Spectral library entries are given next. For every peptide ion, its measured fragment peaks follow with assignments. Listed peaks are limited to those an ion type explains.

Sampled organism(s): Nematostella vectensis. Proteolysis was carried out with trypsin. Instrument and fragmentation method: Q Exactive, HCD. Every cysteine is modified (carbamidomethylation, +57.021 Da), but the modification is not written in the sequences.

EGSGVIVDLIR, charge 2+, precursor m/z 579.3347
mass = 84.045 ab = 10 label = Imm-E-H2O | mass = 86.097 ab = 79 label = Imm-L/I | mass = 102.056 ab = 11 label = a1 | mass = 169.061 ab = 7 label = b2-H2O
mass = 175.120 ab = 22 label = y1 | mass = 185.165 ab = 12 label = internal-VI-CO | mass = 187.072 ab = 7 label = b2 | mass = 213.160 ab = 7 label = internal-VI
mass = 256.093 ab = 7 label = b3-H2O | mass = 313.115 ab = 26 label = b4-H2O | mass = 401.288 ab = 16 label = y3 | mass = 402.198 ab = 10 label = a5
mass = 412.184 ab = 22 label = b5-H2O | mass = 430.192 ab = 7 label = b5 | mass = 516.315 ab = 26 label = y4 | mass = 615.385 ab = 63 label = y5
mass = 728.469 ab = 100 label = y6 | mass = 827.535 ab = 7 label = y7 | mass = 884.560 ab = 13 label = y8 | mass = 971.592 ab = 8 label = y9
Probability: 0.99